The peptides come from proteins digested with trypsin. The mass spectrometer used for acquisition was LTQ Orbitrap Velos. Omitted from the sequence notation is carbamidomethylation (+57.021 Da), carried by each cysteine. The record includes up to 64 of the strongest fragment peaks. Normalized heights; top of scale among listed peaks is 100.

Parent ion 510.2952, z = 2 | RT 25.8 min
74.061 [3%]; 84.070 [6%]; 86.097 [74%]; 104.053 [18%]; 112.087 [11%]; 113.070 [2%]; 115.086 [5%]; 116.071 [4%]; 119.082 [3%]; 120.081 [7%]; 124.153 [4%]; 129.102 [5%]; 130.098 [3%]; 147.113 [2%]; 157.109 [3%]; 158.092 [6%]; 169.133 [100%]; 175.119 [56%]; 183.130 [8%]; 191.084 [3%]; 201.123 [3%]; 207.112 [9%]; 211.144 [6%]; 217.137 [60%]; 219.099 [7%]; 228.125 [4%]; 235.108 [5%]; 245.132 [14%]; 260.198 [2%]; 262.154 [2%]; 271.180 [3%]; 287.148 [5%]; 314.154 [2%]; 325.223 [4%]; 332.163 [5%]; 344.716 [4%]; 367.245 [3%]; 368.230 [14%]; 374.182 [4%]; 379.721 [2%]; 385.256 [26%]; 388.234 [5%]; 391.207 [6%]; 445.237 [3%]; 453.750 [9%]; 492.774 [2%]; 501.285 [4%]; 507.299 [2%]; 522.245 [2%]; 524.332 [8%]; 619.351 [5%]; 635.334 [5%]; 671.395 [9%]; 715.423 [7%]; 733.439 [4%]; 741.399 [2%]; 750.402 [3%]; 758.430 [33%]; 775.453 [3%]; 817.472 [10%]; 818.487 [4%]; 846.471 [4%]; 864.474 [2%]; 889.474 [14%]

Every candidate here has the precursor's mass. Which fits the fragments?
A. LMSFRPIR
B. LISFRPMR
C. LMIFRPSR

The answer is A.

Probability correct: 99%
Fragment ions: 86.097 -> Imm-L/I, 217.137 -> a(2), 175.119 -> y(1), 758.430 -> y(6)-NH3, 385.256 -> y(3), 104.053 -> Imm-M, 889.474 -> y(7)-NH3, 368.230 -> y(3)-NH3, 245.132 -> b(2), 112.087 -> Imm-R-NH3, 207.112 -> SF-CO internal, 453.750 -> y(7)++, 671.395 -> y(5)-NH3, 524.332 -> y(4)-NH3, 120.081 -> Imm-F, 158.092 -> y(1)-NH3, 391.207 -> SFR internal, 211.144 -> PI internal, 388.234 -> y(6)++, 235.108 -> SF internal, 635.334 -> b(5), 332.163 -> b(3), 344.716 -> y(5)++, 501.285 -> p-H2O++, 367.245 -> y(3)-H2O, 271.180 -> y(4)++, 445.237 -> y(7)-NH3++, 157.109 -> y(1)-H2O, 775.453 -> y(6), 314.154 -> b(3)-H2O, 379.721 -> y(6)-NH3++, 522.245 -> MSFR internal